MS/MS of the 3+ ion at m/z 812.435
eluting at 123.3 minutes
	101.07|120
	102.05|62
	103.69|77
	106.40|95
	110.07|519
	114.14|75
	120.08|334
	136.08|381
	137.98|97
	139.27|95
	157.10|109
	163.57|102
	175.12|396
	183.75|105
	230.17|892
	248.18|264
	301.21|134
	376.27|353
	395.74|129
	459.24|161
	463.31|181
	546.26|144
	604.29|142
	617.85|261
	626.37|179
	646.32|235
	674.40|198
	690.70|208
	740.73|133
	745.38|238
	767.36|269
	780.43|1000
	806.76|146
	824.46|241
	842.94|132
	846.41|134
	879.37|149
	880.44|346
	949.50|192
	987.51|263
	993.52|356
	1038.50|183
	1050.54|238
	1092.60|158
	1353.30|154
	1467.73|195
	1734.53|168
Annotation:
102.05,imm. E
110.07,imm. H
136.08,imm. Y
230.17,tag ion
301.21,b1
376.27,y1
463.31,y2
604.29,b4
767.36,b5
806.76,precursor-NH3^3+
880.44,b6
949.50,y6
993.52,b7
1050.54,y7
1092.60,b8
Peptide call: [TMT6plex]-AMGDYLIVGVHTDEEISK[TMT6plex]
Assignment confidence: 99%
Elemental formula: C102[13C]8H177N23[15N]2O34S; Calculated monoisotopic mass: 2434.2820 Da; Matched intensity: 41%; Backbone bonds with an ion: 10 of 17; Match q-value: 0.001; Neutral mass: 2434.283 Da; Stretches of unproven order: M2-D4, G9-H11, D13-I16

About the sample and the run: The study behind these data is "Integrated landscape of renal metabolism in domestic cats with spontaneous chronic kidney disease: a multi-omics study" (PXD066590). Species sampled: Felis catus. Experimental condition: material: kidney cortex. Digestion enzyme: trypsin. For these measurements the instrument was Orbitrap Fusion Lumos.